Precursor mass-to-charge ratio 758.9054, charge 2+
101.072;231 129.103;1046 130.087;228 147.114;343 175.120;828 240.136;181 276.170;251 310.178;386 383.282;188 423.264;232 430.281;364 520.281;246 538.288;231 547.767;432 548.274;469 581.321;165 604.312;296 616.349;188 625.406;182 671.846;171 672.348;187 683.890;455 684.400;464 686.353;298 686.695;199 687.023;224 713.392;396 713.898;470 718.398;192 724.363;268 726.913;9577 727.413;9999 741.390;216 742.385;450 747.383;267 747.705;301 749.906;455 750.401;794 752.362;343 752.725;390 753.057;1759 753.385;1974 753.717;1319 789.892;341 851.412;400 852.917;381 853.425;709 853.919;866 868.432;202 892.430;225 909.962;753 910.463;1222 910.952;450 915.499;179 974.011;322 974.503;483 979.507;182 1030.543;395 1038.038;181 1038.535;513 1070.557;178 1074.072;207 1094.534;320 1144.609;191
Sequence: M(+15.99)RDSFVVKDLYK
Est. probability: 0.90
Chemical formula: C68H109N17O20S | Monoisotopic mass: 1515.7756 Da | Mass error: +13.6 ppm | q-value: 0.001 | Species: Acididesulfobacillus acetoxydans | Residues whose order the peaks leave open: M1-V7
Ion assignments: 129.10 y1-H2O+ | 130.09 y1-NH3+ | 147.11 y1+ | 310.18 y2+ | 423.26 y3+ | 520.28 y4-H2O+ | 538.29 y4+ | 547.77 b9++ | 548.27 b9++ isotope | 604.31 b10++ | 851.41 b7+ | 979.51 b8+ | 1094.53 b9+

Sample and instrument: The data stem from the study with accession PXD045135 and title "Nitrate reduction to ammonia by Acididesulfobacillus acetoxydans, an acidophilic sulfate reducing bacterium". Derived from Acididesulfobacillus acetoxydans. Sample conditions: strain: DSM 29876; material: cells; medium: anoxic basal medium with glycerol and yeast extract; time: mid-exponential phase; treatment: sulfate as electron acceptor (20 mM sulfate). The protease here was trypsin. The instrument in this experiment was Orbitrap Exploris 480; ions were fragmented by HCD.